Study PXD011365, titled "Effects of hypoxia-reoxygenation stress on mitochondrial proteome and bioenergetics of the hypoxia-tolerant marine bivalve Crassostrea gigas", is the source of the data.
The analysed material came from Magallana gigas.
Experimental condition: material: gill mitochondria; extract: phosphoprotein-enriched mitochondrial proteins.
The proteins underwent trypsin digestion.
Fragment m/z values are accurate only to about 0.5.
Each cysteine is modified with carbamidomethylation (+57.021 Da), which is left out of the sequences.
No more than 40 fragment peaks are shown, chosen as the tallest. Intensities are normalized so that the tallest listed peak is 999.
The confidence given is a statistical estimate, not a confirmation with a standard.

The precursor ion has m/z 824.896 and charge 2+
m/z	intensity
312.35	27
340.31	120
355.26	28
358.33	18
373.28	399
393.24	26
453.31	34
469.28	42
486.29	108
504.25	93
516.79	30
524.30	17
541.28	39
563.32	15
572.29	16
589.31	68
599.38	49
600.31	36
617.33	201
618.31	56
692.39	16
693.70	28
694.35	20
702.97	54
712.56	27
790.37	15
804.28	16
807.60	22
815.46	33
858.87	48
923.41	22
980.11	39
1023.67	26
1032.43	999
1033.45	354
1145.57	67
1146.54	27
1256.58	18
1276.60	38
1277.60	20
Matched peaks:
393.24 y3+
563.32 y5+
692.39 y6+
1032.43 y9+
516.79 y9++
1145.57 y10+
1276.60 y11+
702.97 y12++
373.28 b3+
504.25 b4+
617.33 b5+
1256.58 b11+
355.26 b3-H2O+
486.29 b4-H2O+
599.38 b5-H2O+
589.31 a5+
618.31 b5+ M+1
1033.45 y9+ M+1
1146.54 y10+ M+1
1277.60 y11+ M+1
First choice: LMQMIPNEEAVMSR
Probability correct: 0.99
Modifications: none
Elemental formula: C68H117N19O22S3
Matched intensity: 81%
Cleavages seen: 7 of 13
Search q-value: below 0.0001
Source protein: EH domain-containing protein 1 (CGI_10005813, K1PWB9)
Organism: Magallana gigas
Observed mass: 1647.777 Da